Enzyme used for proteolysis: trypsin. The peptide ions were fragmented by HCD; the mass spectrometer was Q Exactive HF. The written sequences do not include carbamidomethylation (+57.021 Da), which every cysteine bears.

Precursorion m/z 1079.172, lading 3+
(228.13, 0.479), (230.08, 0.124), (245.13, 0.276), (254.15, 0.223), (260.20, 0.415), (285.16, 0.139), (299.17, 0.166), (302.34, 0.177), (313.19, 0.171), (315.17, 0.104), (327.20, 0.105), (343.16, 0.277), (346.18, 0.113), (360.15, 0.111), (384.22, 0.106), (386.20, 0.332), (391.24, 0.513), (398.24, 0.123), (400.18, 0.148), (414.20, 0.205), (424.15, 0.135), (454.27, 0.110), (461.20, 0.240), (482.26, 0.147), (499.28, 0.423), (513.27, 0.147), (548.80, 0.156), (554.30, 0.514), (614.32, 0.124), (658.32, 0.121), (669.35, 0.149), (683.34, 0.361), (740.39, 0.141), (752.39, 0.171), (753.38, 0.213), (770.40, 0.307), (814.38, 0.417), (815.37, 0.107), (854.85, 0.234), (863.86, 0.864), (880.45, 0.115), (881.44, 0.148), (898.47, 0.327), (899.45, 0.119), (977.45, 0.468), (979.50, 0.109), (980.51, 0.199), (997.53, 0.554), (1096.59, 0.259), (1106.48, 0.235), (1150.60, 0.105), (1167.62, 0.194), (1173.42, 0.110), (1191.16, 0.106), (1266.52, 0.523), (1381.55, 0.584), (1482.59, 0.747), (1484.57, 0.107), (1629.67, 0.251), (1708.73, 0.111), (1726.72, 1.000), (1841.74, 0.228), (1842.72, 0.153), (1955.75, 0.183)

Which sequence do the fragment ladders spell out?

The 3+ precursor ion, m/z 1079.172, has neutral mass 3234.494 Da.

y-ion series, C-terminus onward, starting at 19.018 (water plus a proton):
y2 260.20: +241.18 = a gap that may be K + L/I (this step gives no order)
y3 391.24: +131.04 = M
y4 554.30: +163.06 = Y
y5 683.34: +129.04 = E
y6 814.38: +131.04 = M
y7 977.45: +163.07 = Y
y8 1106.48: +129.03 = E
y9 1266.52: +160.04 = C(+57.02)
y10 1381.55: +115.03 = D
y11 1482.59: +101.04 = T
y12 1629.67: +147.08 = F
y13 1726.72: +97.05 = P
y14 1841.74: +115.02 = D
What is left from the last y ion to MH+: 1393.76 = an unread stretch

From a start of one proton (1.007), the b ions read from the N-terminal end:
b? 386.20: +385.19 = an unread stretch
b? 499.28: +113.08 = L/I
b? 614.32: +115.04 = D
b? 770.40: +156.08 = a gap that may be G + V (this step gives no order)
b? 898.47: +128.07 = Q
b? 997.53: +99.06 = V
b? 1096.59: +99.06 = V
b? 1167.62: +71.03 = A

Given the precursor mass, the b ion at 1167.62 and the y ion at 1841.74 break bonds that are 227.15 apart: a gap that may be A + R, or K + V (this step gives no order)

Together the steps give [385.19 Da]LD[156.08 Da]QVVA[227.15 Da]DPFTDCEYMEYM[241.18 Da], with each open stretch written as its mass. I and L are not distinguished.

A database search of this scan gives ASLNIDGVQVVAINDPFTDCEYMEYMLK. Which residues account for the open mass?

ASLN accounts for the 385.19 gap (calc. 385.196).
GV accounts for the 156.08 gap (calc. 156.090).
IN accounts for the 227.15 gap (calc. 227.127).
LK accounts for the 241.18 gap (calc. 241.179).
Its calculated mass is 3234.492 Da, and the precursor gives 3234.494.

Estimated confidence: firm, 99%
Fragment assignments: 228.13 -> internal LN | 230.08 -> internal ND | 245.13 -> internal PF | 254.15 -> b3-H2O | 260.20 -> y2 | 285.16 -> internal GVQ | 299.17 -> internal AIN | 315.17 -> internal SLN | 327.20 -> internal VQV | 343.16 -> internal NID | 346.18 -> internal PFT | 360.15 -> internal DPF | 384.22 -> internal GVQV | 386.20 -> b4 | 391.24 -> y3 | 398.24 -> internal QVVA | 400.18 -> internal NIDG | 414.20 -> internal AIND | 424.15 -> internal EYM | 461.20 -> internal DPFT | 482.26 -> b5-NH3 | 499.28 -> b5 | 554.30 -> y4 | 614.32 -> b6 | 683.34 -> y5 | 752.39 -> b8-H2O | 753.38 -> b8-NH3 | 770.40 -> b8 | 814.38 -> y6 | 854.85 -> y13-H2O++ | 863.86 -> y13++ | 880.45 -> b9-H2O | 881.44 -> b9-NH3 | 898.47 -> b9 | 977.45 -> y7 | 980.51 -> b10-NH3 | 997.53 -> b10 | 1096.59 -> b11 | 1106.48 -> y8 | 1150.60 -> b12-NH3 | 1167.62 -> b12 | 1266.52 -> y9 | 1381.55 -> y10 | 1482.59 -> y11 | 1629.67 -> y12 | 1726.72 -> y13 | 1841.74 -> y14